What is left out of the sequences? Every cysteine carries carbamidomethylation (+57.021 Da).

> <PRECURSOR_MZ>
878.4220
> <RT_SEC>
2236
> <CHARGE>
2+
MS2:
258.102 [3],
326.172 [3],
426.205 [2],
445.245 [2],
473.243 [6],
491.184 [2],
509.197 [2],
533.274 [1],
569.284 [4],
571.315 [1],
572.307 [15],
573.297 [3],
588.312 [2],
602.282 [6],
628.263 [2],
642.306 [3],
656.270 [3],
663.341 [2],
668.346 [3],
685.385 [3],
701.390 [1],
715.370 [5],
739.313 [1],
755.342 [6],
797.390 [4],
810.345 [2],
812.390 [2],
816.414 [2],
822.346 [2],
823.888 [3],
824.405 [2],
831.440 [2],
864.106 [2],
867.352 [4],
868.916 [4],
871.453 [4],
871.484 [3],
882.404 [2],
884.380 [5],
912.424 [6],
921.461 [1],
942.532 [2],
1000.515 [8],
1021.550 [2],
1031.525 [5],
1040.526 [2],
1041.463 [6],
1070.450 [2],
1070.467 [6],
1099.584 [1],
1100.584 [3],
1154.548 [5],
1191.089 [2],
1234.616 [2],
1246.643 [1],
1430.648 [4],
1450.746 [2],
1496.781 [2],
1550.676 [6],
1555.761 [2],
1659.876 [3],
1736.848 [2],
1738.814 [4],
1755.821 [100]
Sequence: (pyro)-ETIFELEDEVEQHR (prob. 70%)
Observed mass: 1754.829 Da
Assigned peaks: [(326.17, "b3"), (445.25, "a4"), (473.24, "b4"), (569.28, "y4"), (602.28, "b5"), (642.31, "y10++"), (668.35, "y5"), (715.37, "b6"), (797.39, "y6"), (912.42, "y7"), (1041.46, "y8"), (1070.47, "b9-H2O"), (1154.55, "y9"), (1430.65, "y11"), (1755.82, "parent")]

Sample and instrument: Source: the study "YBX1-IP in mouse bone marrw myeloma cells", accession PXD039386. Species: Mus musculus. Conditions of this sample: material: bone marrow myeloma cells; treatment: immunoprecipitation with anti-YBX1 antibody; extract: YBX1 immunoprecipitate, in-gel trypsin digest. The digestion used trypsin. The instrument in this experiment was Q Exactive HF; ions were fragmented by CID.